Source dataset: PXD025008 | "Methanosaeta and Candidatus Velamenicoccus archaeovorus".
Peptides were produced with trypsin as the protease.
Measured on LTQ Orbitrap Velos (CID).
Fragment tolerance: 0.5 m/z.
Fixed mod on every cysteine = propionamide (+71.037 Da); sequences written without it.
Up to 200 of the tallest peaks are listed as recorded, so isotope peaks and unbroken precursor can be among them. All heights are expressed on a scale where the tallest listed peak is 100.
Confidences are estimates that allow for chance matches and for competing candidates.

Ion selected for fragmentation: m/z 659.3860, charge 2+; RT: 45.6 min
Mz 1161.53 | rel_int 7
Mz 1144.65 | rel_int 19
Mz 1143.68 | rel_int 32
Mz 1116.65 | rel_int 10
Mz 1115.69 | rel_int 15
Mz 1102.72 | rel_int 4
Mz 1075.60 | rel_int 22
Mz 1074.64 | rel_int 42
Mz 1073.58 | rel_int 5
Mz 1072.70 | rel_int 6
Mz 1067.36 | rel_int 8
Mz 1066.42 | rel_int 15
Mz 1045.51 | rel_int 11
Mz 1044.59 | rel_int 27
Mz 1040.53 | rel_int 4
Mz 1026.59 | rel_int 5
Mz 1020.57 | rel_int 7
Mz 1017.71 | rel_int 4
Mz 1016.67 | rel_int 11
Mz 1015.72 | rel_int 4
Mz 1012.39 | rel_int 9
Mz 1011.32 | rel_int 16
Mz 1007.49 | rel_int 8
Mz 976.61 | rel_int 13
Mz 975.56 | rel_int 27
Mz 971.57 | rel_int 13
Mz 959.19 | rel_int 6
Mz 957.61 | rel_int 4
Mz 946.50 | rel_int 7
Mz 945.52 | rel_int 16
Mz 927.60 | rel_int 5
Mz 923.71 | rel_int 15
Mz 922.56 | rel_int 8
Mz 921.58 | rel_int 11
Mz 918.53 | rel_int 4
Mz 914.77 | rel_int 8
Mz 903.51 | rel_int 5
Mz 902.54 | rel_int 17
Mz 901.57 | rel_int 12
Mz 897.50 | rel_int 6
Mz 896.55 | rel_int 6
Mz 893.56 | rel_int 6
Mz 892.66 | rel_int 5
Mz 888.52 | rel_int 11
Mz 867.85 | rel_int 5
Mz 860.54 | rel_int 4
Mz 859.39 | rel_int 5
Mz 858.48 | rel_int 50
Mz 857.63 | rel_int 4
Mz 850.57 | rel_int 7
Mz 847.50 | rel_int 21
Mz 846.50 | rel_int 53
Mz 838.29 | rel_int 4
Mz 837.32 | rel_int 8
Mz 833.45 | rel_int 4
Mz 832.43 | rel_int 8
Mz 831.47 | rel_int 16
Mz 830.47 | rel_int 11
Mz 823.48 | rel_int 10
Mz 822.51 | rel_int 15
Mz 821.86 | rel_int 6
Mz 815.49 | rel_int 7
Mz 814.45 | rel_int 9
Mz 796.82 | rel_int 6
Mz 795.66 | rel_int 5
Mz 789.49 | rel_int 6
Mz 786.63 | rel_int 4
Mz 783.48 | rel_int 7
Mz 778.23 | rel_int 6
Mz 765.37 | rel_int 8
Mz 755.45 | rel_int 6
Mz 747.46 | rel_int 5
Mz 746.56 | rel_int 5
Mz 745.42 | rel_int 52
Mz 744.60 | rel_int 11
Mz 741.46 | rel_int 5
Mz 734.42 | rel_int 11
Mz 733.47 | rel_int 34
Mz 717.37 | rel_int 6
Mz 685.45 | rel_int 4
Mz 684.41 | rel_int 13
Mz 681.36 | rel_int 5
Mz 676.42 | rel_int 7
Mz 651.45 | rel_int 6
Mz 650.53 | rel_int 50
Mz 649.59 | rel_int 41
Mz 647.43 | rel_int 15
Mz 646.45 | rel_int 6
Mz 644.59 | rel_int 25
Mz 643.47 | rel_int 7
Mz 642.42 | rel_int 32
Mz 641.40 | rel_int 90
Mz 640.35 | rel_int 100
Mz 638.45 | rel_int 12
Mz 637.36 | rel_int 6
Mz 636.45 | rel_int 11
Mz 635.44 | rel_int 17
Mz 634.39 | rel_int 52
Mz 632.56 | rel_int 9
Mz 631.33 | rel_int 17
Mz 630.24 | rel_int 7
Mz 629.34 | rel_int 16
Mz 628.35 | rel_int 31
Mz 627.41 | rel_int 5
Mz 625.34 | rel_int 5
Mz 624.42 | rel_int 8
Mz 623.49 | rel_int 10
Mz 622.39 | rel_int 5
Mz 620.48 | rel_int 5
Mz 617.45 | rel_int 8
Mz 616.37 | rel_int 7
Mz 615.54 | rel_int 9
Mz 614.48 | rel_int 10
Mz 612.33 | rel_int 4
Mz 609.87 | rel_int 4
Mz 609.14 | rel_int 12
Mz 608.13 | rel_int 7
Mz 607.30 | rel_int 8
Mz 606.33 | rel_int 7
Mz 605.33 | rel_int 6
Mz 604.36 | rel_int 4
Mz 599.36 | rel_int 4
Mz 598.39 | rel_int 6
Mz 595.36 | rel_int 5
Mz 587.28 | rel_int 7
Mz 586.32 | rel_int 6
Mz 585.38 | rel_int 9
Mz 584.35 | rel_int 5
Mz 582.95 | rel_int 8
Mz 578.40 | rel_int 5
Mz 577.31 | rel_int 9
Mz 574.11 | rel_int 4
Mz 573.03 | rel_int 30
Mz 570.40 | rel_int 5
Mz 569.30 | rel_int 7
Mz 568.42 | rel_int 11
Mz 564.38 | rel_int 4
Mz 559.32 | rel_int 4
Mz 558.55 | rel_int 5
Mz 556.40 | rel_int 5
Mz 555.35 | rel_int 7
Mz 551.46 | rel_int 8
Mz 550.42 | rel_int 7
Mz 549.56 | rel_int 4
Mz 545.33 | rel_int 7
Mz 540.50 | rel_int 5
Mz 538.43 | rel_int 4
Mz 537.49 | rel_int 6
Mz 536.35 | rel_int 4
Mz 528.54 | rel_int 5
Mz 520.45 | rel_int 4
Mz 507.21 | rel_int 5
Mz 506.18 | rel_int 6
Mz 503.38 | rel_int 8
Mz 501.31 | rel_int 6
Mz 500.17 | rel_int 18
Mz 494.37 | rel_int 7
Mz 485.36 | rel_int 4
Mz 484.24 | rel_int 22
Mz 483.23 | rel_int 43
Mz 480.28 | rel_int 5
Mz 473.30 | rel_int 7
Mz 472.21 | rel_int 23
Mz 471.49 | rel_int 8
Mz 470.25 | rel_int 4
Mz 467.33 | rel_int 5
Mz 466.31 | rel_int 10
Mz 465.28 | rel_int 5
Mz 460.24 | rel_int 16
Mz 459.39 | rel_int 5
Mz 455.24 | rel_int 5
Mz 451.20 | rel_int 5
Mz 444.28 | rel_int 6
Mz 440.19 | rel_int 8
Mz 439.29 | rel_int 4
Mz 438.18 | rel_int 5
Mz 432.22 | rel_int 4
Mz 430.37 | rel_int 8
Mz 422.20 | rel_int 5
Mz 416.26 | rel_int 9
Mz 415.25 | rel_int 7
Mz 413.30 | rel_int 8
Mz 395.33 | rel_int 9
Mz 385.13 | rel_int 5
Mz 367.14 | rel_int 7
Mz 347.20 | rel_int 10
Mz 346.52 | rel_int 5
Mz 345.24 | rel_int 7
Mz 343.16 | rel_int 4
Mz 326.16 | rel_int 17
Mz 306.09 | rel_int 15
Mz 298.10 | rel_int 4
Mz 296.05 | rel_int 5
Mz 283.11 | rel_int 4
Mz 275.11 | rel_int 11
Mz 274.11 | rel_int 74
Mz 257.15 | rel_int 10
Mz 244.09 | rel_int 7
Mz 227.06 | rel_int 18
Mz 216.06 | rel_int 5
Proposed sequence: SRVELVGFGVVR - almost certain, 99%
Modified residues: none; Calculated mass: 1316.7565 Da; Explained intensity: 30%; Bond coverage: 10 of 11; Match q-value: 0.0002; Precursor neutral mass: 1316.757 Da
Ion assignments:
| m/z | ion |
|---|---|
| 227.06 | b2-NH3 |
| 244.09 | b2 |
| 257.15 | y2-NH3 |
| 274.11 | y2 |
| 326.16 | b3-NH3 |
| 343.16 | b3 |
| 413.30 | y4-NH3 |
| 430.37 | y4 |
| 444.28 | a4 |
| 455.24 | b4-NH3 |
| 472.21 | b4 |
| 473.30 | b4 isotope |
| 577.31 | y5 |
| 585.38 | b5 |
| 634.39 | y6 |
| 635.44 | y6 isotope |
| 650.53 | precursor-H2O++ |
| 684.41 | b6 |
| 685.45 | b6 isotope |
| 733.47 | y7 |
| 734.42 | y7 isotope |
| 741.46 | b7 |
| 846.50 | y8 |
| 847.50 | y8 isotope |
| 888.52 | b8 |
| 945.52 | b9 |
| 946.50 | b9 isotope |
| 975.56 | y9 |
| 976.61 | y9 isotope |
| 1026.59 | b10-H2O |
| 1044.59 | b10 |
| 1045.51 | b10 isotope |
| 1074.64 | y10 |
| 1075.60 | y10 isotope |
| 1143.68 | b11 |
| 1144.65 | b11 isotope |